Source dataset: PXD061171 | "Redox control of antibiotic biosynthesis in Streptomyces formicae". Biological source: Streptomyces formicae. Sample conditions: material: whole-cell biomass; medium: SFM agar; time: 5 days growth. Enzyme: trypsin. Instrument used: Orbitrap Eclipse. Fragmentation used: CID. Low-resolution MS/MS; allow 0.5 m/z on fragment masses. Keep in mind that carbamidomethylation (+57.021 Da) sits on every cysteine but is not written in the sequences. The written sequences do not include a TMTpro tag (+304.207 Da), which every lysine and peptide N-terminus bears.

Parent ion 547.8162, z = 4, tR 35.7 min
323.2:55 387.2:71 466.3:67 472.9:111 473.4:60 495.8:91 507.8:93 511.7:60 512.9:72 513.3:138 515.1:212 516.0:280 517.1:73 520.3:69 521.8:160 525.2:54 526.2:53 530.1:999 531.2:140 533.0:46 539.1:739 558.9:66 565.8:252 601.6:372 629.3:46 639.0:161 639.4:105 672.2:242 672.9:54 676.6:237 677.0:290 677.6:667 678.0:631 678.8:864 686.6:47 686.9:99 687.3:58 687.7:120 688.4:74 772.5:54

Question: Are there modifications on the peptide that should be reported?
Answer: Nope.

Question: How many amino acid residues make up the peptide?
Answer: 12 amino acid residues.

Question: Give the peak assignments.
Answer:
601.6: b9+++
672.2: b11+++
515.1: y4+ or y8++
639.4: y10-H2O++ or b10+++
387.2: y3+
772.5: y6+

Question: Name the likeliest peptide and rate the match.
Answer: KRHEQEQEQLVR (confidence 0.95)

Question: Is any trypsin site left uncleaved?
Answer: The enzyme failed to cut after K1 and R2, giving a count of 2.

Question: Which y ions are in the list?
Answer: y3 and y6.

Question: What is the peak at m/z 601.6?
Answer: At m/z 601.6 the ion is b9+++, which denotes the first 9 residues (KRHEQEQEQ), charge 3+.

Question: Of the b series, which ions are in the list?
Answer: b9 and b11.